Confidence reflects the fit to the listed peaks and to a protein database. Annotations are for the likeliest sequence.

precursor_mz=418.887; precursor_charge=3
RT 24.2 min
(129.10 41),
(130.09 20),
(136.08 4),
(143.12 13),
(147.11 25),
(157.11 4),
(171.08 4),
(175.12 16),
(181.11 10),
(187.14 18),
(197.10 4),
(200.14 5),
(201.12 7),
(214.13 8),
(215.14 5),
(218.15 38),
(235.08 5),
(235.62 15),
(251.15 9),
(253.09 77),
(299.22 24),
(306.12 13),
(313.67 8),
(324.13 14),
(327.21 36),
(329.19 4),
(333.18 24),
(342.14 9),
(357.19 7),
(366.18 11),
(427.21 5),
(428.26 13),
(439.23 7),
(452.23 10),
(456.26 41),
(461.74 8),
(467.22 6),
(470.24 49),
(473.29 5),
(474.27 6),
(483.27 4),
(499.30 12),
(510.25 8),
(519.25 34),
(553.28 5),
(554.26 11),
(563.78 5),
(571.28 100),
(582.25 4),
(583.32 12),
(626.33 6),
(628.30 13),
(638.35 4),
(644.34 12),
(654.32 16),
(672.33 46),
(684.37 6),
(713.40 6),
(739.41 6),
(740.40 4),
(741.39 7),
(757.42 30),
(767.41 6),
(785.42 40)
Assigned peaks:
147.11  y1
218.15  y2
333.18  y3
470.24  y4
235.62  y4^2
583.32  y5
684.37  y6
214.13  b2
327.21  b3
456.26  b4
571.28  b5
672.33  b6
785.42  b7
461.74  b8^2
519.25  b9^2
129.10  y1-18
130.09  y1-17
200.14  y2-18
201.12  y2-17
452.23  y4-18
197.10  b2-17
439.23  b4-17
553.28  b5-18
554.26  b5-17
654.32  b6-18
767.41  b7-18
510.25  b9-18^2
299.22  a3
428.26  a4
644.34  a6
757.42  a7
187.14  internal TL-28
215.14  internal TL
251.15  internal LH
253.09  internal HD
324.13  internal HDA
366.18  internal LHD
467.22  internal N(+0.98)TLH
Proposed peptide: RGLEN(+0.98)TLHDAK
Confidence: 0.99
PTMs: deamidation on N5
Formula: C52H87N17O19
Calculated monoisotopic mass: 1253.6364 Da
Matched intensity: 82%
Source protein: Phakinin (BFSP2, Q13515)
Protein positions: 343-353
Order taken from the database: R1-G2

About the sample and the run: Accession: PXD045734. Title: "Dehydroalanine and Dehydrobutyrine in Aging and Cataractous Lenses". The sample was obtained from Homo sapiens. Recorded for this sample: material: lens fiber cells; extract: urea-soluble fraction. Proteolysis was carried out with trypsin. Acquired on Q Exactive with HCD.